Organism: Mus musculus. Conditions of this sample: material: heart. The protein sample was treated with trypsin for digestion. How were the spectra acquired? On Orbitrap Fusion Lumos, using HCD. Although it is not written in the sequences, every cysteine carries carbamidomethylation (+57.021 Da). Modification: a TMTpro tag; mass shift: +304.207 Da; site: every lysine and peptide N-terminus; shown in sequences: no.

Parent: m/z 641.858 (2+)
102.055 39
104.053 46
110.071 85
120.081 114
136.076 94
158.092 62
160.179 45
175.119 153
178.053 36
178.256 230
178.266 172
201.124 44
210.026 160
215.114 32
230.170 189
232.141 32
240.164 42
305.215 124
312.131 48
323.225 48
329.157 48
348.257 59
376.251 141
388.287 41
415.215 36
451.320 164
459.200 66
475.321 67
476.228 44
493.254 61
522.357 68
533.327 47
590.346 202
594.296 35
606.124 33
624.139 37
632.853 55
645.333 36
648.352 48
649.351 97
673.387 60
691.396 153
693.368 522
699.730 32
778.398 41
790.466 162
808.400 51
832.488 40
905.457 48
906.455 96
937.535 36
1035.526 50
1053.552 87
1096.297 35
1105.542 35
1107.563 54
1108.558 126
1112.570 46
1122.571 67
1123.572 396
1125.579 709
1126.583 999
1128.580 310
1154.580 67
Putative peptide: AVDTVFNGR
How sure: secure, 99%
Could also be: none close
Modifications: only the fixed ones; Intensity explained: 29%; Protein's organism: Mus musculus
Assignments:
- 693.368: y6
- 590.346: b3
- 790.466: b5
- 691.396: b4
- 175.119: y1
- 376.251: b1
- 305.215: tag ion
- 120.081: Imm-F
- 475.321: b2
- 158.092: y1-NH3
- 493.254: y4
- 673.387: b4-H2O
- 348.257: a1
- 632.853: p-H2O 2+
- 808.400: y7
- 329.157: y3-NH3
- 476.228: y4-NH3
- 937.535: b6
- 232.141: y2
- 215.114: y2-NH3